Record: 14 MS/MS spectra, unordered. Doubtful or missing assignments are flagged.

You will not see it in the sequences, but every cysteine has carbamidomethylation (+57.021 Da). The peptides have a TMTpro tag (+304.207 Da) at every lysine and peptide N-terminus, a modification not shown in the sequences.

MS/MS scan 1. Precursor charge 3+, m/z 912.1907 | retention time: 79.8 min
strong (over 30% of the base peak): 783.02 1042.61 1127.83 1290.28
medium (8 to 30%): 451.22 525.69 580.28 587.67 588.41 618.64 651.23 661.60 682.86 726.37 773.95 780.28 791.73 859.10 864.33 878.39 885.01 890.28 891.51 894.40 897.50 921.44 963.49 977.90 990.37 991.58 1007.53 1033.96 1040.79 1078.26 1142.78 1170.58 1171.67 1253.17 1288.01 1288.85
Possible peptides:
  AKELWQSIYNLEAEK: 0.99
Bonds covered: 10 of 14 | Protein match: Troponin T, cardiac muscle (TNNT2, P45379)
Assigned peaks: {"451.22": "y1", "525.69": "b4^2+", "580.28": "y2", "651.23": "y3", "682.86": "b6^2+", "726.37": "b7^2+", "773.95": "b8-H2O^2+", "780.28": "y4", "783.02": "b8^2+", "864.33": "b9^2+", "921.44": "b10^2+", "977.90": "b11^2+", "1007.53": "y6", "1042.61": "b12^2+", "1078.26": "b13^2+", "1142.78": "b14^2+", "1170.58": "y7", "1171.67": "y7 M+1"}

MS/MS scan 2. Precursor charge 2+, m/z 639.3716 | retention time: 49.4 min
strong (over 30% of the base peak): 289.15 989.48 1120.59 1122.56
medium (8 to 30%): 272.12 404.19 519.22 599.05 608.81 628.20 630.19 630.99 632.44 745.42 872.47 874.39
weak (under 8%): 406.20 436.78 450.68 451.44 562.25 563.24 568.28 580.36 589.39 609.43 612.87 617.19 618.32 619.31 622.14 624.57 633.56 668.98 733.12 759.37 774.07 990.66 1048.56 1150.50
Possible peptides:
  TIIIEDNR: 0.98
Bonds covered: 6 of 7 | Protein match: Mitochondrial import inner membrane translocase subunit Tim21 (TIMM21, Q9BVV7)
Assigned peaks: {"272.12": "y2-NH3", "289.15": "y2", "404.19": "y3", "406.20": "b1", "436.78": "y7^2+", "519.22": "b2", "628.20": "y5-H2O", "630.19": "precursor-H2O^2+", "632.44": "b3", "633.56": "b3 M+1", "745.42": "b4", "759.37": "y6", "872.47": "y7", "874.39": "b5", "989.48": "b6", "990.66": "b6 M+1"}

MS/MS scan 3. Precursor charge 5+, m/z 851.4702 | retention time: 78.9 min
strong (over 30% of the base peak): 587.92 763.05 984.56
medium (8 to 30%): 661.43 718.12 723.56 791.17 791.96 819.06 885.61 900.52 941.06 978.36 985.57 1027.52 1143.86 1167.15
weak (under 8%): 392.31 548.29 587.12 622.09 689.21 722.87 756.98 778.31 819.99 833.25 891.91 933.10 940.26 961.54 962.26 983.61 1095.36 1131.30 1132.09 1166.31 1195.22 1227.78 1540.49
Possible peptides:
  KCCVECPPCPAPPVAGPSVFLFPPKPK: 0.99
Bonds covered: 12 of 26 | Protein match: Immunoglobulin heavy constant gamma 2 (IGHG2, P01859)
Assigned peaks: {"548.29": "y2", "587.92": "y5^2+", "661.43": "y6^2+", "718.12": "y7^2+", "723.56": "b6^2+", "763.05": "y16^3+", "791.96": "y8^2+", "819.06": "y18^3+", "900.52": "b9^2+", "933.10": "y11^2+", "961.54": "y12^2+", "984.56": "b11^2+", "1095.36": "y15^2+", "1131.30": "b14^2+", "1143.86": "y16^2+", "1195.22": "b16^2+", "1227.78": "y18^2+"}

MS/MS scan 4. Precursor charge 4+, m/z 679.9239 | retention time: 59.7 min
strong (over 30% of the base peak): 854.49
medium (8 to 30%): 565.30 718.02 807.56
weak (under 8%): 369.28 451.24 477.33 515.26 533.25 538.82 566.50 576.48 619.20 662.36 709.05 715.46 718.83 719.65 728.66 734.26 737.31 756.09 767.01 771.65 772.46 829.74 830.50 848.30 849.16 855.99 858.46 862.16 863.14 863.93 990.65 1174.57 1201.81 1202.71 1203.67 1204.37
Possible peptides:
  LDEAEQLALKGGKK: 0.50
  LDEAEQIALKGGKK: 0.50
Assigned peaks for the first candidate: {"515.26": "b2-H2O", "533.25": "b2", "538.82": "y7^3+", "619.20": "y9^3+", "807.56": "y7^2+", "990.65": "b6"}

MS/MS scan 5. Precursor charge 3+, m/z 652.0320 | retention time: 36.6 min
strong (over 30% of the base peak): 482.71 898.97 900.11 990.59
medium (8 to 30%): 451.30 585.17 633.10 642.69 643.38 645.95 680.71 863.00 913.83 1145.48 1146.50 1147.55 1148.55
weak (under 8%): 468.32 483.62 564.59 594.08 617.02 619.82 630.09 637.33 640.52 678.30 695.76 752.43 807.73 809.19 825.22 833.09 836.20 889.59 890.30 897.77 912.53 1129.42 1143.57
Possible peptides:
  SSDRVDGPASNLK: 0.95
Bonds covered: 5 of 12 | Protein match: Collagen alpha-3(VI) chain (COL6A3, P12111)
Assigned peaks: {"451.30": "y1", "482.71": "b6^2+", "564.59": "y2", "678.30": "y3", "680.71": "y10^2+", "695.76": "b11^2+", "752.43": "b12^2+", "990.59": "y7"}

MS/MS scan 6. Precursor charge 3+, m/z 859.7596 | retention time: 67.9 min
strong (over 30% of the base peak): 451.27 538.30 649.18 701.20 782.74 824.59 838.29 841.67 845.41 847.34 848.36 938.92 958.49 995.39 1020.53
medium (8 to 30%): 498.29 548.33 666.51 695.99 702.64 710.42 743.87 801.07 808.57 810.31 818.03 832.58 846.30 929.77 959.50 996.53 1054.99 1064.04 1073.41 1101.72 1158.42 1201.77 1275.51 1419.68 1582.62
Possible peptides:
  NTEPVLDSDGSYFM(+15.99)YSK: 0.99
Bonds covered: 12 of 16
Assigned peaks: {"451.27": "y1", "498.29": "y5^2+", "538.30": "y2", "649.18": "b3", "666.51": "b10^2+", "701.20": "y3", "710.42": "b11^2+", "743.87": "y10-H2O^2+", "782.74": "b12-H2O^2+", "810.31": "y11^2+", "845.41": "b5", "846.30": "b5 M+1", "848.36": "y4", "929.77": "b14-H2O^2+", "938.92": "b14^2+", "958.49": "b6", "959.50": "b6 M+1", "995.39": "y5", "996.53": "y5 M+1", "1020.53": "b15^2+", "1054.99": "b16-H2O^2+", "1064.04": "b16^2+", "1073.41": "b7", "1158.42": "y6", "1275.51": "b9", "1419.68": "b11", "1582.62": "b12"}

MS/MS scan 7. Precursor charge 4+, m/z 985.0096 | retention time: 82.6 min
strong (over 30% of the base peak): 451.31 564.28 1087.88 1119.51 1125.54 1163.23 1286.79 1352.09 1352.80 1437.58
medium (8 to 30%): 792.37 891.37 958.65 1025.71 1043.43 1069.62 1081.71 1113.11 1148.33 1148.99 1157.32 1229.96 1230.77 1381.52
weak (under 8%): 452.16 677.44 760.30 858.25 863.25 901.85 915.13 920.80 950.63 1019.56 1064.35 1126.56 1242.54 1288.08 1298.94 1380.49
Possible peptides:
  EEQAEPDGTEEADKSAYLMGLNSADLLK: 0.99
Bonds covered: 15 of 27 | Protein match: Myosin-7 (MYH7, P12883)
Assigned peaks: {"451.31": "y1", "452.16": "y1 M+1", "564.28": "y2", "677.44": "y3", "760.30": "b11^2+", "792.37": "y4", "891.37": "b5", "950.63": "y6", "1064.35": "y7", "1069.62": "b14^2+", "1113.11": "b15^2+", "1125.54": "y26^3+", "1148.99": "b16^2+", "1229.96": "b17^2+", "1286.79": "b18^2+", "1352.09": "b19^2+", "1437.58": "b21^2+"}

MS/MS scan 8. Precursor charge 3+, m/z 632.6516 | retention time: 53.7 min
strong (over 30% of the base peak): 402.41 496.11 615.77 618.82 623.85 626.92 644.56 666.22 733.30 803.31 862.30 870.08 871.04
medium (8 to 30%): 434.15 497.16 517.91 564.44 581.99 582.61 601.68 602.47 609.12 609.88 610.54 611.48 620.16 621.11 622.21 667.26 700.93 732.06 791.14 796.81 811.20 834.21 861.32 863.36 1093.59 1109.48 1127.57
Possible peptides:
  EWIECAHGIGYTR: 0.99
Bonds covered: 10 of 12 | Protein match: NADH dehydrogenase [ubiquinone] iron-sulfur protein 5 (NDUFS5, O43920)
Assigned peaks: {"402.41": "y7^2+", "434.15": "b1", "496.11": "y4", "497.16": "y4 M+1", "517.91": "y9^2+", "582.61": "y10^2+", "609.12": "y5", "615.77": "b7^2+", "620.16": "b2", "626.92": "precursor-H2O^3+", "644.56": "b8^2+", "666.22": "y6", "667.26": "y6 M+1", "700.93": "b9^2+", "732.06": "y12^2+", "733.30": "b3", "803.31": "y7", "811.20": "b11^2+", "861.32": "b12^2+", "862.30": "b4", "863.36": "b4 M+1"}

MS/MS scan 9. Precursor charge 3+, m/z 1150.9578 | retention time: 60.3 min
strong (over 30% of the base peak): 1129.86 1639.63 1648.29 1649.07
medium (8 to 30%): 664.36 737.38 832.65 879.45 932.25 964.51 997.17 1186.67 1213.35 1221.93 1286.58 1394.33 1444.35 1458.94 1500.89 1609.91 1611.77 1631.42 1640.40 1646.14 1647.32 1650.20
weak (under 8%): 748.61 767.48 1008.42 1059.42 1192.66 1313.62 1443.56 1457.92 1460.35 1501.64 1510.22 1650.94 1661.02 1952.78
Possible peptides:
  KVQHELDEAEERADIAESQVNK: 0.99
Bonds covered: 12 of 21
Assigned peaks: {"664.36": "y3", "737.38": "b1", "832.65": "y12^2+", "879.45": "y5", "932.25": "y14^2+", "964.51": "b3", "997.17": "y15^2+", "1008.42": "y6", "1129.86": "b14^2+", "1186.67": "b15^2+", "1192.66": "y8", "1213.35": "b16-H2O^2+", "1221.93": "b16^2+", "1286.58": "b17^2+", "1394.33": "b19^2+", "1443.56": "b20^2+", "1458.94": "b7", "1500.89": "b21^2+"}

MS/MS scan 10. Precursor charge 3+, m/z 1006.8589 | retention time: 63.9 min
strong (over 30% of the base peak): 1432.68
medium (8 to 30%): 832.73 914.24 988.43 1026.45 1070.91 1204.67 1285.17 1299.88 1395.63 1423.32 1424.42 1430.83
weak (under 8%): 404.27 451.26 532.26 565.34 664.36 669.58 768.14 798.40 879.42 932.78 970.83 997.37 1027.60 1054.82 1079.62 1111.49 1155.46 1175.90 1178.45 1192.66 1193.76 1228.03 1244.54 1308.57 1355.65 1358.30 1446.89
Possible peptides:
  VQHELDEAEERADIAESQVNK: 0.99
Bonds covered: 14 of 20
Assigned peaks: {"404.27": "b1", "451.26": "y1", "532.26": "b2", "565.34": "y2", "664.36": "y3", "768.14": "y11^2+", "798.40": "b4", "832.73": "y12^2+", "879.42": "y5", "914.24": "b13^2+", "932.78": "y14^2+", "988.43": "y15-NH3^2+ or y15-H2O^2+", "1026.45": "b6", "1027.60": "b6 M+1", "1054.82": "y16^2+", "1070.91": "b16^2+", "1079.62": "y7", "1155.46": "b7", "1192.66": "y8", "1193.76": "y8 M+1", "1355.65": "b9"}

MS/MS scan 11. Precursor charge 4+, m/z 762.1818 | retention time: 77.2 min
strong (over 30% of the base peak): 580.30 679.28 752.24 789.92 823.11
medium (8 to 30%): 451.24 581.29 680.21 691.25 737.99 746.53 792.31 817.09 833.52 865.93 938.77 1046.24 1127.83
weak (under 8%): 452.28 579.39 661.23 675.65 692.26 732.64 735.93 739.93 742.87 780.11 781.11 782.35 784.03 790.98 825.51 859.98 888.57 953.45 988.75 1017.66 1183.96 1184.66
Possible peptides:
  WTVPEKDGGSPITNYIVEK: 0.99
Bonds covered: 9 of 18 | Protein match: Titin (TTN, Q8WZ42)
Assigned peaks: {"451.24": "y1", "452.28": "y1 M+1", "580.30": "y2", "581.29": "y2 M+1", "661.23": "y3-H2O", "679.28": "y3", "680.21": "y3 M+1", "691.25": "b3", "692.26": "b3 M+1", "789.92": "b9^2+", "792.31": "y4", "833.52": "b10^2+", "938.77": "b12^2+", "1046.24": "b14^2+", "1127.83": "b15^2+", "1183.96": "b16^2+"}

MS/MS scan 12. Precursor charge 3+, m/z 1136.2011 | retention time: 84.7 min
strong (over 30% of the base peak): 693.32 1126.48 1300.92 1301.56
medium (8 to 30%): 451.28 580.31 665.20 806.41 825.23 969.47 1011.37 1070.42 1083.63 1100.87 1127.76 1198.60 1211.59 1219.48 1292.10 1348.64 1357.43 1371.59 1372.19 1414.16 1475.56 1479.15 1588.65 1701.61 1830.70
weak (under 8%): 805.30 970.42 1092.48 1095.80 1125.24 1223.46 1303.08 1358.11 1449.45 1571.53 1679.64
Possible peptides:
  CTVCWDPPEDDGGCEIQNYILEK: 0.99
Bonds covered: 14 of 22 | Protein match: Titin (TTN, Q8WZ42)
Assigned peaks: {"451.28": "y1", "580.31": "y2", "665.20": "b3", "693.32": "y3", "806.41": "y4", "825.23": "b4", "969.47": "y5", "1011.37": "b5", "1083.63": "y6", "1092.48": "y16^2+", "1126.48": "b6", "1198.60": "y18^2+", "1211.59": "y7", "1219.48": "b18^2+", "1223.46": "b7", "1292.10": "b19-H2O^2+ or y19^2+", "1300.92": "b19^2+", "1348.64": "b20-H2O^2+", "1357.43": "b20^2+", "1371.59": "y20^2+", "1414.16": "b21^2+", "1449.45": "b9", "1679.64": "b11"}

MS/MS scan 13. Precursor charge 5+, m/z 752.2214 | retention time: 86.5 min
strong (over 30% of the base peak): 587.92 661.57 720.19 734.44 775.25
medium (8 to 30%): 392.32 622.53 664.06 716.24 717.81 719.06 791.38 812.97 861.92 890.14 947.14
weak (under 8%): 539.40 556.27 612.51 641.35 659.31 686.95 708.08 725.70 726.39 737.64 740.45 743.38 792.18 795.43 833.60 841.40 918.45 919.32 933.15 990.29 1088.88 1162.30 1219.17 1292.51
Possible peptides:
  THTCPPCPAPELLGGPSVFLFPPKPK: 0.90
Bonds covered: 10 of 25
Assigned peaks: {"539.40": "y4^2+", "587.92": "y5^2+", "661.57": "y6^2+", "664.06": "b9^2+", "717.81": "y7^2+", "791.38": "y8^2+", "833.60": "b12^2+", "890.14": "b13^2+", "918.45": "b14^2+", "933.15": "y11^2+", "947.14": "b15^2+", "990.29": "y13^2+", "1088.88": "b18^2+", "1162.30": "b19^2+"}

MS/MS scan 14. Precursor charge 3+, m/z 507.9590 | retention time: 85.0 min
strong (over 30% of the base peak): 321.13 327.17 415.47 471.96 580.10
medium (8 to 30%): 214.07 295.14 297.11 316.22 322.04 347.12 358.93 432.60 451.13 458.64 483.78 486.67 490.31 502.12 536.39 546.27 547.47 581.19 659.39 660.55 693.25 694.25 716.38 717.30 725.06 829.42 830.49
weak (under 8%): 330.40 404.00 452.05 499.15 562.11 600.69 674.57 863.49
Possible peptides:
  AGLLGLLEEM(+15.99)R: 0.99
Bonds covered: 8 of 10
Assigned peaks: {"322.04": "y2", "330.40": "b4^2+", "347.12": "y5^2+", "358.93": "b5^2+", "404.00": "y6^2+", "415.47": "b6^2+", "432.60": "y7^2+", "451.13": "y3", "452.05": "y3 M+1", "471.96": "b7^2+", "502.12": "precursor-H2O^3+", "536.39": "b8^2+ or y9-H2O^2+", "546.27": "b3", "562.11": "y4-H2O", "580.10": "y4", "581.19": "y4 M+1", "600.69": "b9^2+", "659.39": "b4", "674.57": "b10^2+", "693.25": "y5", "694.25": "y5 M+1", "716.38": "b5", "717.30": "b5 M+1", "829.42": "b6", "830.49": "b6 M+1", "863.49": "y7"}

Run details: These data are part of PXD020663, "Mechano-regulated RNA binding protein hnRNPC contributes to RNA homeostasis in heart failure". Sample species: Homo sapiens. The study asks how extracellular matrix remodelling in heart failure changes the RNA-binding protein hnRNPC, its localisation to the sarcomeric Z-disk, and alternative splicing. The proteomics part uses hnRNPC immunoprecipitation and TMT-labelled quantitative proteomics. FASP tryptic digestion, TMTpro 16-plex or TMT 10-plex labelling, basic reversed-phase prefractionation into 10 concatenated fractions, nanoLC on C18 Orbitrap Fusion Lumos, data-dependent SPS-MS3 reporter quantitation. Digestion: trypsin. The peptide ions were fragmented by CID; the mass spectrometer was Orbitrap Fusion Lumos. Low-resolution MS/MS; allow 0.5 m/z on fragment masses.